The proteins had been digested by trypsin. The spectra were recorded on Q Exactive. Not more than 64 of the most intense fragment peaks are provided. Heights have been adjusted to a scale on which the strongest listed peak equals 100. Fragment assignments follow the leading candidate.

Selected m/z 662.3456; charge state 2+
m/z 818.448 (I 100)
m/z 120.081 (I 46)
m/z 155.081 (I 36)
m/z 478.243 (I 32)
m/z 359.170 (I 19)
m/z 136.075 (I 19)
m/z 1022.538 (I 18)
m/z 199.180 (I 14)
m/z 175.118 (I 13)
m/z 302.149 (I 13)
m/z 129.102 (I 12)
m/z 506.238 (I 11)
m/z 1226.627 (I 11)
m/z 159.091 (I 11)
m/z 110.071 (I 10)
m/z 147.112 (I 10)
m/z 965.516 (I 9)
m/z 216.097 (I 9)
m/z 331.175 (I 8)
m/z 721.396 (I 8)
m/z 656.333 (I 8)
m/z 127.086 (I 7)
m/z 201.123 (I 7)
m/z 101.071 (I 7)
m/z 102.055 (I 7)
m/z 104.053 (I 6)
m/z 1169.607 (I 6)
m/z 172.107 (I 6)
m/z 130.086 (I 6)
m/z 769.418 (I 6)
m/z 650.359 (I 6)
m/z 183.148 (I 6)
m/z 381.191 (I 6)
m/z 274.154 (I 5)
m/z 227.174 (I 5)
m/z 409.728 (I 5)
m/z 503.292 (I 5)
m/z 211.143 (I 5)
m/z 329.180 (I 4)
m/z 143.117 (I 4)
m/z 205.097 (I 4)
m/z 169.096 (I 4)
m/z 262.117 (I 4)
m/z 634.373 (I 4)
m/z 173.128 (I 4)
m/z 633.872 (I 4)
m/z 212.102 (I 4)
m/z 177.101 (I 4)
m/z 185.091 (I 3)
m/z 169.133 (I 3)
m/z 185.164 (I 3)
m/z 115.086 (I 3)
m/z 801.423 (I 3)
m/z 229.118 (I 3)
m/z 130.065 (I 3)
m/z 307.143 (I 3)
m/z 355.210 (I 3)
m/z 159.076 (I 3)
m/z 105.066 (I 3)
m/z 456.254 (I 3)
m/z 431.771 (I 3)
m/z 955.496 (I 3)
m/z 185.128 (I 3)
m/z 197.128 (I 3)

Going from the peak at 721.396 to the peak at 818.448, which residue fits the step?
A gap of 97.052 fits proline (P), residue mass 97.053.

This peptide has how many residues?
13 residues.

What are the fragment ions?
| m/z | ion |
|---|---|
| 120.081 | F immonium |
| 127.086 | a2 |
| 155.081 | b2 |
| 169.096 | internal PA |
| 175.118 | y1 |
| 177.101 | internal GF-28 |
| 185.128 | internal IA |
| 205.097 | internal GF |
| 262.117 | internal GFG |
| 274.154 | a3 |
| 302.149 | b3 |
| 329.180 | internal SGIA |
| 331.175 | a4 |
| 359.170 | b4 |
| 409.728 | y8^2 |
| 478.243 | a5 |
| 503.292 | y5 |
| 506.238 | b5 |
| 650.359 | y6 |
| 721.396 | y7 |
| 801.423 | y8-17 |
| 818.448 | y8 |
| 965.516 | y9 |
| 1022.538 | y10 |
| 1169.607 | y11 |
| 1226.627 | y12 |

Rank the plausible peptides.
PGFGFPAFSGIAR [99%]

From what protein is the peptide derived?
Biliverdin reductase A (blvra, A0A671UCA6), residues 154 to 166.

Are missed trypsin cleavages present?
No.